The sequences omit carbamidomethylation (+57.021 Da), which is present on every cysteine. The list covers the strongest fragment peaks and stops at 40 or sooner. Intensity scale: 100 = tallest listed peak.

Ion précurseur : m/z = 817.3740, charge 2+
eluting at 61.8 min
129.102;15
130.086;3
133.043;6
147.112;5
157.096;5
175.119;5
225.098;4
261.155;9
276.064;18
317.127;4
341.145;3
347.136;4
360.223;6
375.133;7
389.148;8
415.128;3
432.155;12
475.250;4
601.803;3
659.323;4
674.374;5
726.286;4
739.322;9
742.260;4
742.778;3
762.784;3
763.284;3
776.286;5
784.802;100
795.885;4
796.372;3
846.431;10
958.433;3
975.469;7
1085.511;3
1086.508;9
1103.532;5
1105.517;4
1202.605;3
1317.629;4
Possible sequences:
#1 [+43.0058]-ICDVQEGDKADVNK (80%)
Measured neutral mass: 1632.733 Da
What each peak is:
129.102;15 <a1>
130.086;3 <y1-NH3>
133.043;6 <immonium C(cam)>
147.112;5 <y1>
157.096;5 <b1>
175.119;5 <?>
225.098;4 <?>
261.155;9 <y2>
276.064;18 <internal-CD>
317.127;4 <b2>
341.145;3 <?>
347.136;4 <?>
360.223;6 <y3>
375.133;7 <internal-CDV>
389.148;8 <?>
415.128;3 <?>
432.155;12 <b3>
475.250;4 <y4>
601.803;3 <y11(2+)>
659.323;4 <y12(2+)>
674.374;5 <y6>
726.286;4 <?>
739.322;9 <y13(2+)>
742.260;4 <?>
742.778;3 <?>
762.784;3 <?>
763.284;3 <?>
776.286;5 <?>
784.802;100 <?>
795.885;4 <?>
796.372;3 <?>
846.431;10 <y8>
958.433;3 <y9-NH3>
975.469;7 <y9>
1085.511;3 <y10-H2O>
1086.508;9 <y10-NH3>
1103.532;5 <y10>
1105.517;4 <?>
1202.605;3 <y11>
1317.629;4 <y12>

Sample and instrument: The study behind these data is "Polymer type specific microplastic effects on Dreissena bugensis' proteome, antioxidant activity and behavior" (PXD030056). The material is from Dreissena rostriformis bugensis. Sample conditions: material: digestive gland. Proteolysis: trypsin. The data come from Q Exactive HF-X.